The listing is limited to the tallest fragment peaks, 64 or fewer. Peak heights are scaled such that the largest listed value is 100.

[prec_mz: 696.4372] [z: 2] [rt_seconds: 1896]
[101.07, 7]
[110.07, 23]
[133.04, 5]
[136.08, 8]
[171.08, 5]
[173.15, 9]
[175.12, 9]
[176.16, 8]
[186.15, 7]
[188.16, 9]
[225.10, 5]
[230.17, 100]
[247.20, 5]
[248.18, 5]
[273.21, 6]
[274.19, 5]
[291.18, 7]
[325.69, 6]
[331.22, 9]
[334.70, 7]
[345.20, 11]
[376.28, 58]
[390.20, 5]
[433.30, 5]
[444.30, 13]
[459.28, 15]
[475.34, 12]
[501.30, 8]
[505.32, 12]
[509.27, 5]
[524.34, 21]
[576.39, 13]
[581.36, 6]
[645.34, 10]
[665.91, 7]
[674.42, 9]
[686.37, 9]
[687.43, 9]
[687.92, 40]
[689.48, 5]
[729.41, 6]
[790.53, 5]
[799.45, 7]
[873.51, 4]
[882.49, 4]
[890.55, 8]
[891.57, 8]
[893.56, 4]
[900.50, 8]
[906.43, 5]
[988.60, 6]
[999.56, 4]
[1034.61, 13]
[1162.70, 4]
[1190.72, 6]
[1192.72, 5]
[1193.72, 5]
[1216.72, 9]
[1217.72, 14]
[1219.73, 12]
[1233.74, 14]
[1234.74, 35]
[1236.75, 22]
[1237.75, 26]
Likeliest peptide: (tmt)-DRTTLTVK(tmt)
ID confidence: 0.99
Modifications: a TMT 6/10/11-plex tag on the N-terminus and a TMT 6/10/11-plex tag on K8
Elemental formula: C55[13C]8H112N14[15N]2O18
Taxon: Mus musculus
Annotated peaks:
mz,ion
230.17,intact tag
376.28,y1+
687.92,precursor-NH3++
524.34,y7++
576.39,y3+
475.34,y2+
345.20,b1+
686.37,b4-NH3+
687.43,precursor-H2O++
900.50,b6-NH3+
501.30,b2+
891.57,y6+
799.45,b5-NH3+
689.48,y4+
790.53,y5+
999.56,b7-NH3+

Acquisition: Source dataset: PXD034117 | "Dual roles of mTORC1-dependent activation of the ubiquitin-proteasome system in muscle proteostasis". Organism of origin: Mus musculus. Cleaved with trypsin. The data come from Q Exactive HF.